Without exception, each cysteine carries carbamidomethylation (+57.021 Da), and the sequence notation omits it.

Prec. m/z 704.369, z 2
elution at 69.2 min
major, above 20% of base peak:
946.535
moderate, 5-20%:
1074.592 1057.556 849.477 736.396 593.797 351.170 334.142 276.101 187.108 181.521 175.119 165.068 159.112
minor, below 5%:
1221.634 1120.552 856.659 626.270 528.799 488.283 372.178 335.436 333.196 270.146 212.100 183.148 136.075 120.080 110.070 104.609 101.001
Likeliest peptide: SVM[Oxidation]QPITFVVDR
Estimated confidence: near certain
Formula: C62H102N16O19S | Theoretical neutral mass: 1406.7228 Da | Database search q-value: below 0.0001 | Species: Toxoplasma gondii | Order taken from the database: S1-V2, T7-F8, V9-D11
Peak identities: 120.080 = F immonium, 159.112 = a2, 175.119 = y1, 187.108 = b2, 270.146 = b3-CH4SO, 276.101 = int(M[Oxidation]Q), 334.142 = b3, 488.283 = y4, 528.799 = y9-H2O++, 736.396 = y6, 849.477 = y7, 946.535 = y8, 1057.556 = y9-NH3, 1074.592 = y9, 1221.634 = y10

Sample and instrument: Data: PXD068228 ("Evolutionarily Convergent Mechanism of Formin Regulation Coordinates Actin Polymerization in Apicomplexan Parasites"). Sample from Toxoplasma gondii ME49. Peptides were generated by digestion with trypsin. Recorded on Orbitrap Eclipse.